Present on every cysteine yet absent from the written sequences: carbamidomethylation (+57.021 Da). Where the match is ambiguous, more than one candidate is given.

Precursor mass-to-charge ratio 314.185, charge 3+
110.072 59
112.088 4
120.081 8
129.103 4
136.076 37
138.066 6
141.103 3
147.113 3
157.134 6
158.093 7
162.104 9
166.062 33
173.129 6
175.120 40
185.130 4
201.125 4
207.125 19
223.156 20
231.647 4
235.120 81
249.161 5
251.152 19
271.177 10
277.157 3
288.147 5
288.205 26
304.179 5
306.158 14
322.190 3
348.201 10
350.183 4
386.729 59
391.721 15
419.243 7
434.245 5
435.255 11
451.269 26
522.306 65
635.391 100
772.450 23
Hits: {"APHLAYLR": "99%"}
Chemical formula: C44H69N13O10; Share of listed intensity explained: 85%; Cleavages seen: 7 of 7; Species: Homo sapiens; Observed mass: 939.533 Da; Residues the ladder does not order: none
Annotation: y1+ 175.120; y2+ 288.205; y3+ 451.269; y4+ 522.306; y5+ 635.391; y6+ 772.450; y6++ 386.729; y7++ 435.255; b3+ 306.158; b4+ 419.243; y1-NH3+ 158.093; y2-NH3+ 271.177; y3-NH3+ 434.245; b3-H2O+ 288.147; a2+ 141.103; int LA-CO 157.134; int LA 185.130; int PH-CO 207.125; int HL-CO 223.156; int PH 235.120; int YL-CO 249.161; int HL 251.152; int YL 277.157; int HLA 322.190; imm. H 110.072; imm. R-NH3 112.088; imm. Y 136.076

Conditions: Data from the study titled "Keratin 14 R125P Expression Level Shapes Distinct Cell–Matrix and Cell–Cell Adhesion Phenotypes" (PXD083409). Material from Homo sapiens was analysed. Conditions of this sample: material: integrin adhesion complexes from keratinocytes; time: 72 h culture; extract: DTBP-crosslinked integrin adhesion complex isolation, in-gel trypsin digestion. Proteolysis was carried out with trypsin. The instrument in this experiment was Q Exactive HF.